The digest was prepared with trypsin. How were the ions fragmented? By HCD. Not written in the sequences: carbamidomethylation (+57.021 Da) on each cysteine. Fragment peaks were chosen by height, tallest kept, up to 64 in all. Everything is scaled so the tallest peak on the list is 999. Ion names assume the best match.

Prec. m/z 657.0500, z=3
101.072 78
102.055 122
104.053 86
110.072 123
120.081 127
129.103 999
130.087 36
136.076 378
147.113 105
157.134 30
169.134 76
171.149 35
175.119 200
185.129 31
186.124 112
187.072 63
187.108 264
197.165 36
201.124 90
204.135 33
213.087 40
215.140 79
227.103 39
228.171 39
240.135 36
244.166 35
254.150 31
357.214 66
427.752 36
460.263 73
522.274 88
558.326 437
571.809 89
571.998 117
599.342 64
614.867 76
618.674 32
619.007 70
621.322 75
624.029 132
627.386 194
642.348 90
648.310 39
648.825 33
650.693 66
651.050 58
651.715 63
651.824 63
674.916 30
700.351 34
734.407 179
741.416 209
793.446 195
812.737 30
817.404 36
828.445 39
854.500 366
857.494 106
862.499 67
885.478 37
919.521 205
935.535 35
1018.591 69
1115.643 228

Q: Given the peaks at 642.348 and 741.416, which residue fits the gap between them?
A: gap=99.068; residue=valine (V); residue mass=99.068

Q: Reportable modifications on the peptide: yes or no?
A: No modification to report.

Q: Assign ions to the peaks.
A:
147.113	y1 +K
204.135	y2 +G
621.322	y6
734.407	y7 +L
862.499	y8 +K
919.521	y9 +G
460.263	y9++
1018.591	y10 +V
1115.643	y11 +P
558.326	y11++
614.867	y12++ +L
793.446	y15++ +EEV
857.494	y16++ +K
571.998	y16+++
935.535	y18++ +GV
624.029	y18+++
642.348	b6
741.416	b7 +V
854.500	b8 +L
427.752	b8++
674.916	b13++
130.087	y1-NH3
186.124	y2-H2O
187.108	y2-NH3
129.103	a2
228.171	a3
651.050	p-H2O+++
215.140	internal LT
254.150	internal PVG
357.214	internal VKE
101.072	imm. Q
102.055	imm. E

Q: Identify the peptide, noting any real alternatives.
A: VGVKEEVLPVGKLTQTSGK (very high, 99%)